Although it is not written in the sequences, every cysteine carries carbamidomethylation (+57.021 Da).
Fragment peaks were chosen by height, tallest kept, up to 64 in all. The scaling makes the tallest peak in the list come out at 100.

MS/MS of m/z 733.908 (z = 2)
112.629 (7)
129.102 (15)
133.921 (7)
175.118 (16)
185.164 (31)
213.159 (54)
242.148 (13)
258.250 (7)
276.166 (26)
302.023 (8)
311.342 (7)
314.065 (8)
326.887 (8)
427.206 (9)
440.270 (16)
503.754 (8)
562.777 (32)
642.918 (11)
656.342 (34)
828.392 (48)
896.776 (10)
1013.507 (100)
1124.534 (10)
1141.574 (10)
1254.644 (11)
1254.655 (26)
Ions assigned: y1+ 175.118, y3+ 440.270, y5+ 656.342, y7+ 828.392, y9+ 1013.507, y10+ 1141.574, y11+ 1254.655, b2+ 213.159, y10-NH3+ 1124.534, y10-NH3++ 562.777, a2+ 185.164, int. LQ 242.148
Peptide call: VLLQGKGDSEHKR
Confidence: 99%
Close rivals: nothing close
Formula: C62H107N21O20
Theoretical neutral mass: 1465.8001 Da
Intensity explained: 74%
Precursor neutral mass: 1465.801 Da
Residues whose order the peaks leave open: V1-L2, G5-K6, G7-D8, S9-E10, H11-K12

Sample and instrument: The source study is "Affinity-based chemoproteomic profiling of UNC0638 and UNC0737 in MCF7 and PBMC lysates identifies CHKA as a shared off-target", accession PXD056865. Sample origin: Homo sapiens. Sample details: strain: peripheral blood mononuclear cells; material: whole cell lysate; extract: affinity pull-down on immobilised UNC0965 (biotinylated UNC0638). Peptides were produced with trypsin as the protease. Data were collected on Q Exactive. Processing: isotope clusters collapsed and converted to charge 1; other peaks left as measured.